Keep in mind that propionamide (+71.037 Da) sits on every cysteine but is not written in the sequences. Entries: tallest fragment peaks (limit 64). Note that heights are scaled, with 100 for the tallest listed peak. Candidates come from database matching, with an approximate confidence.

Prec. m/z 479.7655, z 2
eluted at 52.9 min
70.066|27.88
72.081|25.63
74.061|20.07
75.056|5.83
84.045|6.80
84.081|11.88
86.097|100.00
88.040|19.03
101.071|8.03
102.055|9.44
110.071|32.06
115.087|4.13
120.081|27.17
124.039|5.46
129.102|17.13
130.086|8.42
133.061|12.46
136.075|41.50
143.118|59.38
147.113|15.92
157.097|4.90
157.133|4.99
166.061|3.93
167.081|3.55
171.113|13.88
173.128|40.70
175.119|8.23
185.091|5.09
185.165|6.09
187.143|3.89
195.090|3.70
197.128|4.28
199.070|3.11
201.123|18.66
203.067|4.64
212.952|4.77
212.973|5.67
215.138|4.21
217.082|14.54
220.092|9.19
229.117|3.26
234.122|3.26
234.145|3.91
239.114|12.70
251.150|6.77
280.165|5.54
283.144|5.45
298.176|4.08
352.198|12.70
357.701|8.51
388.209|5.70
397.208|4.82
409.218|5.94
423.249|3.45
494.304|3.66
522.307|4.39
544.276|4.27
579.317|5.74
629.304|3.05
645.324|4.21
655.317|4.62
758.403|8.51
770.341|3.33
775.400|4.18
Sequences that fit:
  TVITFYSK (confidence 0.99)
Calculated monoisotopic mass: 957.5171 Da
Mass error: -0.7 ppm
Intensity explained: 48%
Backbone bonds with an ion: 6 of 7
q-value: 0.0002
Taxon: Bos taurus
Precursor neutral mass: 957.516 Da
Residues whose order the peaks leave open: T1-V2
Assignments:
70.066|27.88 = ?
72.081|25.63 = imm(V)
74.061|20.07 = a1
75.056|5.83 = ?
84.045|6.80 = ?
84.081|11.88 = imm(K-17)
86.097|100.00 = imm(L/I)
88.040|19.03 = ?
101.071|8.03 = ?
102.055|9.44 = ?
110.071|32.06 = ?
115.087|4.13 = ?
120.081|27.17 = imm(F)
124.039|5.46 = ?
129.102|17.13 = y1-18
130.086|8.42 = y1-17
133.061|12.46 = ?
136.075|41.50 = imm(Y)
143.118|59.38 = ?
147.113|15.92 = y1
157.097|4.90 = ?
157.133|4.99 = ?
166.061|3.93 = ?
167.081|3.55 = ?
171.113|13.88 = ?
173.128|40.70 = a2
175.119|8.23 = ?
185.091|5.09 = ?
185.165|6.09 = ?
187.143|3.89 = int. IT-28
195.090|3.70 = ?
197.128|4.28 = int. IT-18
199.070|3.11 = ?
201.123|18.66 = b2
203.067|4.64 = ?
212.952|4.77 = ?
212.973|5.67 = ?
215.138|4.21 = int. IT
217.082|14.54 = ?
220.092|9.19 = ?
229.117|3.26 = ?
234.122|3.26 = ?
234.145|3.91 = y2
239.114|12.70 = ?
251.150|6.77 = ?
280.165|5.54 = ?
283.144|5.45 = ?
298.176|4.08 = ?
352.198|12.70 = ?
357.701|8.51 = ?
388.209|5.70 = ?
397.208|4.82 = y3
409.218|5.94 = ?
423.249|3.45 = ?
494.304|3.66 = ?
522.307|4.39 = ?
544.276|4.27 = y4
579.317|5.74 = ?
629.304|3.05 = ?
645.324|4.21 = y5
655.317|4.62 = ?
758.403|8.51 = y6
770.341|3.33 = ?
775.400|4.18 = ?

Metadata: In terms of species, the sample is from Bos taurus. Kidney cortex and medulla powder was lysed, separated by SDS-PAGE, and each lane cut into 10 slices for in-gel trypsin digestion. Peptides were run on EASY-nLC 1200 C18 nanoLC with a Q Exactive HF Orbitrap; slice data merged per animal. The protease here was trypsin. The data come from Q Exactive HF.